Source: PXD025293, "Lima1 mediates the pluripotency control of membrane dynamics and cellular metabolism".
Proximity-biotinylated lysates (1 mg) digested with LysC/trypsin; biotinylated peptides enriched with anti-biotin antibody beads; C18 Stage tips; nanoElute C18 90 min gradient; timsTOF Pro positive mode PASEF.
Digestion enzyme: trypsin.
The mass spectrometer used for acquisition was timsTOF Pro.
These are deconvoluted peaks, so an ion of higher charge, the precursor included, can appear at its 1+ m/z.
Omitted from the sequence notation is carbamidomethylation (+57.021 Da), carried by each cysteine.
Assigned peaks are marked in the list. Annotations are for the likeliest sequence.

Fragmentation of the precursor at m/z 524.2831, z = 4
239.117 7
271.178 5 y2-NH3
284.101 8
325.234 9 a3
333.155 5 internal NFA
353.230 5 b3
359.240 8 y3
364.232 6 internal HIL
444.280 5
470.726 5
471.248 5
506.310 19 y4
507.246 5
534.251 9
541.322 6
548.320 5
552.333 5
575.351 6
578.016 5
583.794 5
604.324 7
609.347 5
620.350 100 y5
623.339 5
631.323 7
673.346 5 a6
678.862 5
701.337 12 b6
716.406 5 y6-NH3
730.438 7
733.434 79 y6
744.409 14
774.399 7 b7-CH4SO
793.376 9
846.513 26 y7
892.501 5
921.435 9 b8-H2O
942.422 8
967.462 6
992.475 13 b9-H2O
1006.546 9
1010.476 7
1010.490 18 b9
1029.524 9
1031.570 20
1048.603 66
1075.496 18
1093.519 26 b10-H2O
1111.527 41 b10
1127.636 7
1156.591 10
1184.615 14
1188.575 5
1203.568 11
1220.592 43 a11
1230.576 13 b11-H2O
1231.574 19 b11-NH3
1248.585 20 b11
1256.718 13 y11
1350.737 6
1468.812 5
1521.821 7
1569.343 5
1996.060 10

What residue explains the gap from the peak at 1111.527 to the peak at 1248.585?
That is a gap of 137.058, so it matches histidine (H) (residue mass 137.059).

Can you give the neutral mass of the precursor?
Neutral mass: 2093.103 Da; formula: (m/z − 1.00728) × 4.

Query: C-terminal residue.
R, that is, arginine.

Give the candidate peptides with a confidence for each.
RPVM(+15.99)SNHTATHILNFALR
Match confidence: 0.99

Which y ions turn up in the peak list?
y3, y4, y5, y6, y7 and y11.

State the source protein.
Alanine--tRNA ligase, cytoplasmic (Aars1, Q8BGQ7), residues 599 to 616.

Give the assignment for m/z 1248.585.
The identity of the m/z 1248.585 peak is b11: the first 11 residues (RPVMSNHTATH), charge 1+.

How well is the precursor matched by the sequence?
Calc. m/z 524.2811, error +3.8 ppm.